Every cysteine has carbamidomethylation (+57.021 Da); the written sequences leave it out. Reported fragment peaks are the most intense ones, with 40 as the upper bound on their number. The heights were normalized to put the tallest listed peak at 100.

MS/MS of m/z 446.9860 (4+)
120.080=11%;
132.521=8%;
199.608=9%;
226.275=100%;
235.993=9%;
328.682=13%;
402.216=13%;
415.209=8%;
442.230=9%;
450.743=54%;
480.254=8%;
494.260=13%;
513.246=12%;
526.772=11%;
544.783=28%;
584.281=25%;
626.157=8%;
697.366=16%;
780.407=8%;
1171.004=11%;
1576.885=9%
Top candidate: HIDFALTSPFGGGRPGR
Certainty: probable
PTMs: none | Precursor mass error: +1.7 ppm | Matched intensity: 53% | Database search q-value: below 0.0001 | Observed mass: 1783.915 Da | Order not fixed by the main ion series: H1-F4, G11-R17
Labelled peaks:
mz,ion
328.682,y7^2+
402.216,y8^2+ +F
450.743,y9^2+ +P
494.260,y10^2+ +S
544.783,y11^2+ +T
513.246,b4
584.281,b5 +A
697.366,b6 +L
442.230,y9-NH3^2+
780.407,b7-H2O
120.080,imm(F)

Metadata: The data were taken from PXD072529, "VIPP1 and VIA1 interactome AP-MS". Species in the dataset: Synechocystis sp. PCC 6803 and Chlamydomonas reinhardtii. Conditions of this sample: extract: co-immunoprecipitation eluate, in-gel trypsin digest. Proteins were digested with trypsin. Fragmentation was carried out by HCD.